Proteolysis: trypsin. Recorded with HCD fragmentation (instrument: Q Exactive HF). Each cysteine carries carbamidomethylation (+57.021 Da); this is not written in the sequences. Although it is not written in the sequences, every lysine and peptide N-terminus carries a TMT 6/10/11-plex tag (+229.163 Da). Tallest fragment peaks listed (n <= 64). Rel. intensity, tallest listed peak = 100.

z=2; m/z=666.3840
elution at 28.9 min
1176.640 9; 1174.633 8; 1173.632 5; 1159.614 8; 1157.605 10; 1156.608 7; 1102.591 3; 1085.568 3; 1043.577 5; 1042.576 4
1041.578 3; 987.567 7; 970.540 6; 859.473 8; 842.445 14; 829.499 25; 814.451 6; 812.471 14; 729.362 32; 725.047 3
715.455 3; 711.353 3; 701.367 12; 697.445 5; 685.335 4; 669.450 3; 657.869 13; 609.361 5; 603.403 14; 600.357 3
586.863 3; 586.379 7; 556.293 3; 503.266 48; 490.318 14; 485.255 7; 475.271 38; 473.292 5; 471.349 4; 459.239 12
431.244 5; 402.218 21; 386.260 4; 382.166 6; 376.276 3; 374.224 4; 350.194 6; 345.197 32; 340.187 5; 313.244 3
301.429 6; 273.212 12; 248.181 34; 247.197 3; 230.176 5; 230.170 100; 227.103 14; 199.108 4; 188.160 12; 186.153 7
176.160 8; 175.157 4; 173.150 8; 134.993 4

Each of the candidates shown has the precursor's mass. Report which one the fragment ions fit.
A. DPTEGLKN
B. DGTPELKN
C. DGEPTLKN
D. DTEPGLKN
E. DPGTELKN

Choice B, DGTPELKN. Matching the b and y ions to the spectrum gives 7 for A, 10 for B, 8 for C, 7 for D and 7 for E.

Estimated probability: 99%
Fragment ions:
ion	m/z
internal TP	199.108
internal PE	227.103
tag ion	230.170
internal PEL	340.187
b1	345.197
a2	374.224
b2	402.218
internal LK	471.349
y2-NH3	473.292
a3	475.271
b3-H2O	485.255
y2	490.318
b3	503.266
y3-NH3	586.379
b7++	600.357
y3	603.403
precursor-NH3++	657.869
internal PELK	697.445
a5	701.367
b5-H2O	711.353
b5	729.362
y5-NH3	812.471
a6	814.451
y5	829.499
b6	842.445
y7-NH3	970.540
y7	987.567